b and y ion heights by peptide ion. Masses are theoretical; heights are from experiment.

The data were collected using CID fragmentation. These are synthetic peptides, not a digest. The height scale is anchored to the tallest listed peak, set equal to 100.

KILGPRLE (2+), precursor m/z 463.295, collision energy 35
moz 148.0604; abundance 11; ion y1
moz 242.1863; abundance 7; ion b2
moz 261.1445; abundance 8; ion y2
moz 333.2265; abundance 2; ion b6^2+
moz 342.7056; abundance 5; ion y6^2+
moz 355.2704; abundance 8; ion b3
moz 389.7685; abundance 13; ion b7^2+
moz 399.2476; abundance 5; ion y7^2+
moz 412.2918; abundance 5; ion b4
moz 417.2456; abundance 2; ion y3
moz 514.2984; abundance 13; ion y4
moz 571.3198; abundance 43; ion y5
moz 665.4457; abundance 8; ion b6
moz 684.4039; abundance 100; ion y6
moz 778.5298; abundance 14; ion b7
moz 797.4880; abundance 45; ion y7

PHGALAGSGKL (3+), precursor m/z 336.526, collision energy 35
moz 132.1019; abundance 3; ion y1
moz 202.6288; abundance 7; ion y4^2+
moz 231.1396; abundance 33; ion y5^2+
moz 235.1190; abundance 2; ion b2
moz 238.6344; abundance 19; ion b5^2+
moz 260.1969; abundance 43; ion y2
moz 266.6581; abundance 21; ion y6^2+
moz 274.1530; abundance 100; ion b6^2+
moz 302.6637; abundance 19; ion b7^2+
moz 317.2183; abundance 17; ion y3
moz 323.2001; abundance 8; ion y7^2+
moz 346.1797; abundance 6; ion b8^2+
moz 363.1775; abundance 7; ion b4
moz 374.6905; abundance 1; ion b9^2+
moz 404.2504; abundance 17; ion y4
moz 438.7379; abundance 10; ion b10^2+
moz 461.2718; abundance 53; ion y5
moz 476.2616; abundance 33; ion b5
moz 532.3090; abundance 11; ion y6
moz 547.2987; abundance 22; ion b6
moz 604.3202; abundance 3; ion b7

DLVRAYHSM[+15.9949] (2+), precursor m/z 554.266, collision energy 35
moz 166.0532; abundance 3; ion y1
moz 229.1183; abundance 5; ion b2
moz 242.6475; abundance 4; ion b4^2+
moz 253.0853; abundance 32; ion y2
moz 312.6259; abundance 2; ion y5^2+
moz 328.1867; abundance 3; ion b3
moz 390.1442; abundance 20; ion y3
moz 390.6765; abundance 4; ion y6^2+
moz 428.2272; abundance 58; ion b7^2+
moz 440.2107; abundance 10; ion y7^2+
moz 471.7432; abundance 100; ion b8^2+
moz 484.2878; abundance 19; ion b4
moz 496.7527; abundance 53; ion y8^2+
moz 624.2446; abundance 9; ion y5
moz 718.3882; abundance 54; ion b6
moz 780.3458; abundance 12; ion y6
moz 855.4471; abundance 86; ion b7
moz 879.4141; abundance 6; ion y7
moz 942.4792; abundance 15; ion b8

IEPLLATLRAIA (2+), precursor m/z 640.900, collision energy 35
moz 203.1390; abundance 2; ion y2
moz 243.1339; abundance 5; ion b2
moz 274.1761; abundance 2; ion y3
moz 340.1867; abundance 3; ion b3
moz 414.7687; abundance 2; ion y8^2+
moz 430.2773; abundance 9; ion y4
moz 453.2708; abundance 3; ion b4
moz 471.3108; abundance 1; ion y9^2+
moz 504.3160; abundance 8; ion b9^2+
moz 519.8372; abundance 86; ion y10^2+
moz 539.8346; abundance 20; ion b10^2+
moz 543.3613; abundance 7; ion y5
moz 566.3548; abundance 12; ion b5
moz 584.3585; abundance 10; ion y11^2+
moz 596.3766; abundance 100; ion b11^2+
moz 715.4461; abundance 10; ion y7
moz 738.4396; abundance 5; ion b7
moz 828.5302; abundance 6; ion y8
moz 851.5237; abundance 7; ion b8
moz 1007.6248; abundance 12; ion b9
moz 1038.6670; abundance 12; ion y10
moz 1078.6619; abundance 27; ion b10

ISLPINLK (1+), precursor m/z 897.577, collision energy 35
moz 374.2398; abundance 14; ion y3
moz 411.2602; abundance 8; ion b4
moz 487.3239; abundance 3; ion y4
moz 524.3442; abundance 7; ion b5
moz 584.3766; abundance 100; ion y5
moz 638.3872; abundance 9; ion b6
moz 697.4607; abundance 19; ion y6
moz 751.4713; abundance 14; ion b7
moz 784.4927; abundance 6; ion y7

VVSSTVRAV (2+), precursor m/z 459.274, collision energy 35
moz 189.1234; abundance 2; ion y2
moz 199.1441; abundance 32; ion b2
moz 286.1761; abundance 5; ion b3
moz 345.2245; abundance 6; ion y3
moz 360.2060; abundance 3; ion y7^2+
moz 365.2163; abundance 1; ion b7^2+
moz 373.2082; abundance 2; ion b4
moz 400.7349; abundance 13; ion b8^2+
moz 409.7402; abundance 2; ion y8^2+
moz 444.2929; abundance 17; ion y4
moz 474.2558; abundance 6; ion b5
moz 545.3406; abundance 7; ion y5
moz 573.3243; abundance 2; ion b6
moz 632.3726; abundance 8; ion y6
moz 719.4046; abundance 100; ion y7
moz 729.4254; abundance 5; ion b7
moz 800.4625; abundance 3; ion b8
moz 818.4730; abundance 2; ion y8

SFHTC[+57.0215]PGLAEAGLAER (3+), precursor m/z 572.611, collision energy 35
moz 175.1190; abundance 2; ion y1
moz 304.1616; abundance 9; ion y2
moz 308.6743; abundance 3; ion y6^2+
moz 372.1666; abundance 2; ion b3
moz 373.1956; abundance 3; ion y7^2+
moz 375.1987; abundance 33; ion y3
moz 394.1632; abundance 1; ion b7^2+
moz 408.7141; abundance 6; ion y8^2+
moz 450.7053; abundance 26; ion b8^2+
moz 465.2562; abundance 3; ion y9^2+
moz 473.2143; abundance 2; ion b4
moz 486.2238; abundance 58; ion b9^2+
moz 488.2827; abundance 21; ion y4
moz 493.7669; abundance 1; ion y10^2+
moz 542.2933; abundance 22; ion y11^2+
moz 545.3042; abundance 100; ion y5
moz 550.7451; abundance 55; ion b10^2+
moz 586.2637; abundance 78; ion b11^2+
moz 614.7744; abundance 26; ion b12^2+
moz 616.3413; abundance 48; ion y6
moz 633.2449; abundance 9; ion b5
moz 671.3165; abundance 38; ion b13^2+
moz 672.8325; abundance 4; ion y13^2+
moz 706.8350; abundance 17; ion b14^2+
moz 741.3619; abundance 2; ion y14^2+
moz 745.3839; abundance 38; ion y7
moz 771.3563; abundance 9; ion b15^2+
moz 787.3192; abundance 3; ion b7
moz 814.8961; abundance 1; ion y15^2+
moz 816.4210; abundance 19; ion y8
moz 900.4033; abundance 12; ion b8
moz 971.4404; abundance 7; ion b9
moz 1100.4829; abundance 3; ion b10

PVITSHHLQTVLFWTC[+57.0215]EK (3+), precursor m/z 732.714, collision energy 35
moz 310.2125; abundance 3; ion b3
moz 318.1792; abundance 1; ion b6^2+
moz 386.7086; abundance 4; ion b7^2+
moz 411.2602; abundance 2; ion b4
moz 436.1860; abundance 7; ion y3
moz 443.2507; abundance 8; ion b8^2+
moz 492.2364; abundance 2; ion y7^2+
moz 498.2922; abundance 4; ion b5
moz 507.2800; abundance 14; ion b9^2+
moz 537.2337; abundance 13; ion y4
moz 541.7706; abundance 2; ion y8^2+
moz 557.8038; abundance 18; ion b10^2+
moz 607.3380; abundance 37; ion b11^2+
moz 635.3511; abundance 7; ion b6
moz 656.3237; abundance 3; ion y10^2+
moz 663.8801; abundance 47; ion b12^2+
moz 723.3130; abundance 56; ion y5
moz 772.4100; abundance 6; ion b7
moz 781.3952; abundance 8; ion y12^2+
moz 830.4539; abundance 10; ion b14^2+
moz 849.9247; abundance 5; ion y13^2+
moz 870.3815; abundance 40; ion y6
moz 880.9778; abundance 7; ion b15^2+
moz 885.4941; abundance 12; ion b8
moz 893.4407; abundance 14; ion y14^2+
moz 943.9645; abundance 32; ion y15^2+
moz 960.9931; abundance 4; ion b16^2+
moz 983.4655; abundance 32; ion y7
moz 1000.5065; abundance 100; ion y16^2+
moz 1013.5527; abundance 3; ion b9
moz 1025.5144; abundance 11; ion b17^2+
moz 1050.0408; abundance 5; ion y17^2+
moz 1082.5339; abundance 8; ion y8
moz 1183.5817; abundance 11; ion y9
moz 1213.6688; abundance 2; ion b11
moz 1311.6401; abundance 4; ion y10
moz 1326.7528; abundance 2; ion b12
moz 1424.7242; abundance 2; ion y11